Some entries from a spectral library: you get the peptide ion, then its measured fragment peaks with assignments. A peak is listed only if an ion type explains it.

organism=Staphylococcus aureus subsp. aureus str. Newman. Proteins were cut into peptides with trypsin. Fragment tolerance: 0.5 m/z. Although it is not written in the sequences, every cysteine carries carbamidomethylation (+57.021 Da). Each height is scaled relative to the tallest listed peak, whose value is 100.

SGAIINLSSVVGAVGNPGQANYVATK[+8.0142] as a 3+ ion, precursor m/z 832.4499
414.39 16 a5
528.90 97 y10^2
539.41 17 b6-NH3
585.64 32 b13^2
614.49 15 y12^2
663.79 35 b15^2
669.49 27 b7
703.53 27 y6
728.13 23 y15^2
774.64 29 y7
902.67 32 y8
913.93 54 y19^2
959.75 22 y9
970.71 25 y20^2
1027.65 51 y21^2
1035.71 41 b22^2
1041.80 32 b11
1056.73 100 y10
1084.45 42 y22^2
1151.81 18 b13-H2O
1169.85 46 b13
1268.97 31 b14
1325.94 15 b15
1440.09 25 b16
Estimated probability: 0.99